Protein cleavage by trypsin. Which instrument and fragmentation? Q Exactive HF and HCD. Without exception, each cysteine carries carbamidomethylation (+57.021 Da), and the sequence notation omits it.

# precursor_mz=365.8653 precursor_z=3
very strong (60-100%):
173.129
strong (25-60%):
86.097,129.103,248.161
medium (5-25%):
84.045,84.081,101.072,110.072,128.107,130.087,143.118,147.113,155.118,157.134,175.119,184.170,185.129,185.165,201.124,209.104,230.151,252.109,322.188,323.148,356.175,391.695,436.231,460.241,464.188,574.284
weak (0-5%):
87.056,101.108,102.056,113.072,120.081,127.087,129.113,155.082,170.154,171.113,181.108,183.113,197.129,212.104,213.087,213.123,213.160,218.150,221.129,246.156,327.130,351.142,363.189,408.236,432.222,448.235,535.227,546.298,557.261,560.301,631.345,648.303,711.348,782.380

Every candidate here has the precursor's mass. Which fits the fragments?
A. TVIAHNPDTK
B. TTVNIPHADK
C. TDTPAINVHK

Choice A, TVIAHNPDTK. For the b and y ions, the match counts are 11 for A, 1 for B and 1 for C.

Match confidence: almost certain, 99%
Assignments:
- 147.113: y1
- 248.161: y2
- 363.189: y3
- 460.241: y4
- 574.284: y5
- 711.348: y6
- 356.175: y6²⁺
- 782.380: y7
- 391.695: y7²⁺
- 448.235: y8²⁺
- 201.124: b2
- 129.103: y1-H2O
- 130.087: y1-NH3
- 230.151: y2-H2O
- 557.261: y5-NH3
- 183.113: b2-H2O
- 173.129: a2
- 157.134: int IA-CO
- 181.108: int AH-CO
- 185.129: int IA
- 185.165: int VI-CO
- 209.104: int AH
- 212.104: int NP
- 213.087: int PD
- 213.160: int VI
- 252.109: int HN
- 322.188: int IAH
- 323.148: int AHN
- 327.130: int NPD
- 436.231: int IAHN
- 464.188: int HNPD
- 84.081: immonium K-NH3
- 86.097: immonium L/I
- 87.056: immonium N
- 101.108: immonium K
- 110.072: immonium H